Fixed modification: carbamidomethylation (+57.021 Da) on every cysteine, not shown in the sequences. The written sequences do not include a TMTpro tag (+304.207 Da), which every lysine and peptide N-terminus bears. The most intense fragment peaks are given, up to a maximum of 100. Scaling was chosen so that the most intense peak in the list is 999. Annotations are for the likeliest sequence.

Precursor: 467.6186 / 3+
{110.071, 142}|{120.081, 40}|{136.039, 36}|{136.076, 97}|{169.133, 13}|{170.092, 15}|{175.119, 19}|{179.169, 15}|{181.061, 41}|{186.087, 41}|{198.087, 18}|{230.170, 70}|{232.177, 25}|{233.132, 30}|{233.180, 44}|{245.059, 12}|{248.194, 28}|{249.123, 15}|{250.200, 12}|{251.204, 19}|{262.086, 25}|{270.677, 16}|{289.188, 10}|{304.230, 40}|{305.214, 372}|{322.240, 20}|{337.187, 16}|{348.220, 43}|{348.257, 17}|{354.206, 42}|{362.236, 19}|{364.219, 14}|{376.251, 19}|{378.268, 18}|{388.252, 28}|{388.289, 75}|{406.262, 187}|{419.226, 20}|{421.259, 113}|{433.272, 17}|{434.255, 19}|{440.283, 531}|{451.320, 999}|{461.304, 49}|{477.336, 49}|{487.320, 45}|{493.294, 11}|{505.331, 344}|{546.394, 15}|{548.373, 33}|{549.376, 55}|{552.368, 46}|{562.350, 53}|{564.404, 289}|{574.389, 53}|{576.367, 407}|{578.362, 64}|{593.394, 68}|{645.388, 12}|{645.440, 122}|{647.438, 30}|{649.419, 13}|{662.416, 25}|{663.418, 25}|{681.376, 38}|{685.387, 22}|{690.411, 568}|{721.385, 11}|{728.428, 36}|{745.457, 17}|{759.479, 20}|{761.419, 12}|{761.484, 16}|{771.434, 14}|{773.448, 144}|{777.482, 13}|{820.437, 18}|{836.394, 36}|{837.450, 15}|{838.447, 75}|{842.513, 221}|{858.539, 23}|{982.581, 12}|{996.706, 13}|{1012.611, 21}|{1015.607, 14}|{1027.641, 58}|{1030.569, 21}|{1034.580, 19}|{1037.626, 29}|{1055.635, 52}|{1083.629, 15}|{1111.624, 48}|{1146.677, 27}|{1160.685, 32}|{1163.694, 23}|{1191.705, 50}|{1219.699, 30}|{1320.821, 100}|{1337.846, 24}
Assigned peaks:
- 451.320: y1
- 690.411: b4
- 576.367: b3
- 305.214: tag ion
- 505.331: b2
- 564.404: y2
- 406.262: b1
- 773.448: b5-CH4SO
- 477.336: a2
- 487.320: b2-H2O
- 186.087: internal AN
- 548.373: a3
- 647.438: y3-CH4SO
- 262.086: internal NM[Oxidation]
- 662.416: a4
- 378.268: a1
- 761.484: y4-CH4SO
- 546.394: y2-H2O
- 837.450: b5
Matches:
1. TVANM[Oxidation]IK	0.99
Molecular formula: C49[13C]14H111N11[15N]4O17S | Error: -1.0 ppm | Backbone bonds with an ion: 6 of 6 | Order not fixed by the main ion series: none

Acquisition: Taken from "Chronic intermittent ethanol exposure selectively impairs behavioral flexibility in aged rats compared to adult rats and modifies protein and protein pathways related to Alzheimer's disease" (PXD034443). The sample was obtained from Rattus norvegicus. Recorded for this sample: material: hippocampus; time: aged (70 weeks old at start); tmt mix: ethanol gavage and water gavage rats; fraction: 14. For digestion, trypsin was used. Instrument for these spectra: Q Exactive HF.